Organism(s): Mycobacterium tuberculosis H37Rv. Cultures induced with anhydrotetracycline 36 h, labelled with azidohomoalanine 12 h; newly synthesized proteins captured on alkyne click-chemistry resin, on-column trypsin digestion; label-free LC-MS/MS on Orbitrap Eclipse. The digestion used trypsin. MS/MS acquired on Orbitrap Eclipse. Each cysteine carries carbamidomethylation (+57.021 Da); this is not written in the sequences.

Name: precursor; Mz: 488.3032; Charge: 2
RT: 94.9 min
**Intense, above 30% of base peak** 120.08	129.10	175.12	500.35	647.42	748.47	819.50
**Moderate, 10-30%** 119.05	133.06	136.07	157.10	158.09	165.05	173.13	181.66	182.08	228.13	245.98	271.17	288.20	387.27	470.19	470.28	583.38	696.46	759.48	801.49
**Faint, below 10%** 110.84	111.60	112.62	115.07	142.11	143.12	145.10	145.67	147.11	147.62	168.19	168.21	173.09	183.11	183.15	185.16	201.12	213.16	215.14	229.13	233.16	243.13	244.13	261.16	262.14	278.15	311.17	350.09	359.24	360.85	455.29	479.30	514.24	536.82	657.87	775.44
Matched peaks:
175.12: y1 +R
288.20: y2 +L
387.27: y3 +V
500.35: y4 +L
647.42: y5 +F
748.47: y6 +T
819.50: y7 +A
157.10: b2 +GV
228.13: b3 +A
801.49: b8
158.09: y1-NH3
271.17: y2-NH3
311.17: b4-H2O
129.10: a2
479.30: precursor-H2O++
145.10: AT-CO internal
173.09: AT internal
185.16: LV-CO internal
213.16: LV internal
233.16: FL-CO internal
261.16: FL internal
120.08: F immonium
Potential peptides:
1. GVATFLVLR | 99%
Molecular formula: C46H78N12O11
Error: +0.6 ppm
Explained intensity: 63%
Bonds covered: 7 of 8
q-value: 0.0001
Source protein: Probable acyl-CoA dehydrogenase FadE35 (fadE35, O53577)
Location: 249-257
Measured neutral mass: 974.592 Da